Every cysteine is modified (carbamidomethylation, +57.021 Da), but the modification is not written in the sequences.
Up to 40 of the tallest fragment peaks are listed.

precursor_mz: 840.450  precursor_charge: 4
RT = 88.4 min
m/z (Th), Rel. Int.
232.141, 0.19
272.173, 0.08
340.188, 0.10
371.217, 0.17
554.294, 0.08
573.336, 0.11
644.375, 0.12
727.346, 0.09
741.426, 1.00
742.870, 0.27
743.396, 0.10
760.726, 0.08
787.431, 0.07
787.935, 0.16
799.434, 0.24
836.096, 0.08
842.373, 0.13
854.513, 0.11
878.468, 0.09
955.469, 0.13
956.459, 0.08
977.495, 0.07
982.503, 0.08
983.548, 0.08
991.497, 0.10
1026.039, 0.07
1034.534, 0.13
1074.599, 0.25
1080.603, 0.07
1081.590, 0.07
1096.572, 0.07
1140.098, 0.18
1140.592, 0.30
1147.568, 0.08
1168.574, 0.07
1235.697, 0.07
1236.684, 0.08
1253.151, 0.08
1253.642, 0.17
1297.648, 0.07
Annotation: {"232.141": "y2 +GR", "573.336": "y5 +LLD", "644.375": "y6 +A", "741.426": "y7 +P", "371.217": "y7(2+)", "854.513": "y8 +I", "983.548": "y9 +E", "1080.603": "y10 +P", "1235.697": "b11", "1034.534": "b18(2+)", "1140.098": "b20(2+) +PN", "1253.151": "b22(2+) +PE", "982.503": "b17-17(2+)", "1026.039": "b18-17(2+)", "340.188": "int(PEI)", "1140.592": "b20(2+) isotope", "1253.642": "b22(2+) isotope"}
Leading candidate: VLLSLEHGLW[Oxidation]APNLHFHSPNPEIPALLDGR 30%
Observed mass: 3357.771 Da

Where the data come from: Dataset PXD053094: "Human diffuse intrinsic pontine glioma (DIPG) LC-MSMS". Source organism: Homo sapiens. Peptides were produced with trypsin as the protease. Instrument: Q Exactive HF, HCD.